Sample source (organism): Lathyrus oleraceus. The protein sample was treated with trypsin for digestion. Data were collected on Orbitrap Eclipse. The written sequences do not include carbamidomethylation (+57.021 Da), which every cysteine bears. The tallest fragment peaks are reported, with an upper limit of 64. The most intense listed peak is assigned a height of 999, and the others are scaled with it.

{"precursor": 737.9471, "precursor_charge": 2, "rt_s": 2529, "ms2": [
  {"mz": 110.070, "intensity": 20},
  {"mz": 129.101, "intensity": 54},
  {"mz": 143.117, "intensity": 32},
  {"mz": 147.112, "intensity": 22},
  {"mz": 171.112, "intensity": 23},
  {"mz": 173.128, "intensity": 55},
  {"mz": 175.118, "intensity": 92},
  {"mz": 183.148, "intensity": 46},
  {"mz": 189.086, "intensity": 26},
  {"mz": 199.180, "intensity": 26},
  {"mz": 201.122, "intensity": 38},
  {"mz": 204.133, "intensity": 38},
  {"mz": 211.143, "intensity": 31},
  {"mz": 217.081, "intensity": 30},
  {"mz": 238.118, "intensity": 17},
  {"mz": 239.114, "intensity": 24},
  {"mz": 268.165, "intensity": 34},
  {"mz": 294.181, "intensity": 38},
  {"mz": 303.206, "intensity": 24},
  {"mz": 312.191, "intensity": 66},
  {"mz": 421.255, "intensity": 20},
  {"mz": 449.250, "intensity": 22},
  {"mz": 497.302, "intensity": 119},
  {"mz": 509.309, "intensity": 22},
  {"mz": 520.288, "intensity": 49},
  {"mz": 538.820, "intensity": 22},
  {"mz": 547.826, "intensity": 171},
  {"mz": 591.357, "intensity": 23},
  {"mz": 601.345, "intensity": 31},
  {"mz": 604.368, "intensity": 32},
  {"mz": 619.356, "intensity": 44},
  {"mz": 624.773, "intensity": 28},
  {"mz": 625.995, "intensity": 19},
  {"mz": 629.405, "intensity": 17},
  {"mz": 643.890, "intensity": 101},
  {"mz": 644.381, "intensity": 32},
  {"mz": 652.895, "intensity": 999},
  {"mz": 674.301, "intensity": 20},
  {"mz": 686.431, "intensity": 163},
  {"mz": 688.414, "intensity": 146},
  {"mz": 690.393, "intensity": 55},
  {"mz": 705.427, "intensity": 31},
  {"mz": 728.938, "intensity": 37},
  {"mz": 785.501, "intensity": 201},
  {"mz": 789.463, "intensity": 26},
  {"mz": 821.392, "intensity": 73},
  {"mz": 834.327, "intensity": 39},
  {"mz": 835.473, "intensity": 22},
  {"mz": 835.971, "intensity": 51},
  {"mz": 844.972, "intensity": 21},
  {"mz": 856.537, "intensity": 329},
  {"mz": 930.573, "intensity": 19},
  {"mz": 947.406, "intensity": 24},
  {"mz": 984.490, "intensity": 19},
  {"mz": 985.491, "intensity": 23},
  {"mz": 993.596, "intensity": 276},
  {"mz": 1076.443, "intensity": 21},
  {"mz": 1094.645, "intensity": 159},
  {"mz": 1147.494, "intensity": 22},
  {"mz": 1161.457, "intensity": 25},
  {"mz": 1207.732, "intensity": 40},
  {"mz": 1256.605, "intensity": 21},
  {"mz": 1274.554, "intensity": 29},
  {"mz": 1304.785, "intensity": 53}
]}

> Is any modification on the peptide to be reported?
Modifications to report: none.

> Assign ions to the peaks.
175.118 = y1 | 629.405 = y5 | 686.431 = y6 | 785.501 = y7 | 856.537 = y8 | 993.596 = y9 | 497.302 = y9^2+ | 1094.645 = y10 | 547.826 = y10^2+ | 1207.732 = y11 | 604.368 = y11^2+ | 1304.785 = y12 | 652.895 = y12^2+ | 688.414 = y13^2+ | 171.112 = b2 | 268.165 = b3 | 619.356 = b6 | 690.393 = b7 | 789.463 = b8 | 538.820 = y10-H2O^2+ | 643.890 = y12-H2O^2+ | 644.381 = y12-NH3^2+ | 601.345 = b6-H2O | 143.117 = a2 | 728.938 = precursor-H2O^2+ | 183.148 = internal PL-CO | 211.143 = internal PL | 239.114 = internal TH | 294.181 = internal PLT-H2O | 312.191 = internal PLT | 449.250 = internal PLTH | 520.288 = internal PLTHA | 110.070 = H immonium

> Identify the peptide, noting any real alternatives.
{"VAPLTHAVGNVLKR": "very high"}

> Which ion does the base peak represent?
The m/z 652.895 peak is y12^2+, meaning the last 12 residues (PLTHAVGNVLKR), charge 2+.

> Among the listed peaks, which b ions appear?
b2, b3, b6, b7 and b8.

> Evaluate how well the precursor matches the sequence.
Theory gives m/z 737.9463; the error is then +1.1 ppm.

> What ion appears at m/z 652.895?
The peak at m/z 652.895 is y12^2+: the last 12 residues (PLTHAVGNVLKR), charge 2+.